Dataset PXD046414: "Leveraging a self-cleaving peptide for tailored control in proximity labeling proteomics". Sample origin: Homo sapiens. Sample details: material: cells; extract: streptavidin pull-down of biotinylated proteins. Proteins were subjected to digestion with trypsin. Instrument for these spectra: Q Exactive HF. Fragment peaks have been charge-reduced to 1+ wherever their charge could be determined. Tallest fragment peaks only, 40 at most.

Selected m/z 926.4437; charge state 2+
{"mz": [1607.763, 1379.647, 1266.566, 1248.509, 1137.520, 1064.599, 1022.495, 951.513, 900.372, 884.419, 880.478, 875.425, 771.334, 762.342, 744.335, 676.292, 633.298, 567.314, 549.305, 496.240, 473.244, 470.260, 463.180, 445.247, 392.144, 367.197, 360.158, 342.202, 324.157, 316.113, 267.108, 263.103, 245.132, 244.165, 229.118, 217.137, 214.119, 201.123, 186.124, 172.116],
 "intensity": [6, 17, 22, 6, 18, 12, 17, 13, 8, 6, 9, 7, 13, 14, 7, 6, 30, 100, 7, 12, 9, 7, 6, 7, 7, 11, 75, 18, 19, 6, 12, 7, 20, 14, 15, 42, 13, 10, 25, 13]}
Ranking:
  MLDLLEDFLEHEGYK	near certain, 99%
Mods: none | Elemental formula: C84H126N18O27S | Monoisotopic mass: 1850.8761 Da | Share of listed intensity explained: 57% | Cleavages seen: 11 of 14 | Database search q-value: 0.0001
Fragment ions:
mz,ion
367.197,y3
496.240,y4
633.298,y5
762.342,y6
875.425,y7
1022.495,y8
1137.520,y9
1266.566,y10
1379.647,y11
1607.763,y13
245.132,b2
360.158,b3
473.244,b4
744.335,y6-H2O
217.137,a2
445.247,a4
201.123,int(LD-CO)
229.118,int(LD)
263.103,int(DF)
267.108,int(EH)
342.202,int(LDL)
392.144,int(EDF)